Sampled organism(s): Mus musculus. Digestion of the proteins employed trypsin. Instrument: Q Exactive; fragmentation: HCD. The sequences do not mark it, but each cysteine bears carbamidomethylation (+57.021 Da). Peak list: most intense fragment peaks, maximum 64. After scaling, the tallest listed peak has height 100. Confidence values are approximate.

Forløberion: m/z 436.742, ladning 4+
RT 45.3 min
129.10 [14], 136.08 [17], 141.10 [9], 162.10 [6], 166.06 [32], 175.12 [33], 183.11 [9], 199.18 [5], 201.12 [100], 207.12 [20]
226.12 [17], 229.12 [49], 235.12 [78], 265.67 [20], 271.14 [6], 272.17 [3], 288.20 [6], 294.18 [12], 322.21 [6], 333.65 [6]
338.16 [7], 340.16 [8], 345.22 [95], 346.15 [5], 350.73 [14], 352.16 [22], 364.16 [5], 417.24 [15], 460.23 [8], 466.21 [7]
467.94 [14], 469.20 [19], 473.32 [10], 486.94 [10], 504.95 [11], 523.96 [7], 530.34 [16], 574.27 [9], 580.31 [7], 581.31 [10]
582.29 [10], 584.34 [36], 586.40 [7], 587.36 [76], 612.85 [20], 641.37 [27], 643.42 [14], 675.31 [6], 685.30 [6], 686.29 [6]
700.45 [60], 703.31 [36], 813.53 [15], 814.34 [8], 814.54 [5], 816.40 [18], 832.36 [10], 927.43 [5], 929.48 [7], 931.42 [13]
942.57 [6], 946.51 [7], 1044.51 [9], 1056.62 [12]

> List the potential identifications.
VEPHPQNELLK(gg)GLR
How sure: very strong

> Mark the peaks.
175.12 (y1) | 201.12 (a2) | 207.12 (int. PH-CO) | 226.12 (int. PQ) | 229.12 (b2) | 235.12 (int. PH) | 288.20 (y2) | 294.18 (y4 2+) | 340.16 (int. PQN) | 345.22 (y3) | 346.15 (int. EPH-H2O) | 350.73 (y5 2+) | 364.16 (int. EPH) | 460.23 (int. PHPQ) | 466.21 (b8 2+) | 469.20 (int. PQNE) | 574.27 (int. PHPQN) | 587.36 (y4) | 641.37 (y10 2+) | 700.45 (y5) | 703.31 (int. PHPQNE) | 813.53 (y6) | 931.42 (b8) | 942.57 (y7) | 1044.51 (b9) | 1056.62 (y8)

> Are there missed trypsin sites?
Missed sites: 0.

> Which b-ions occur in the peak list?
b2, b8 and b9.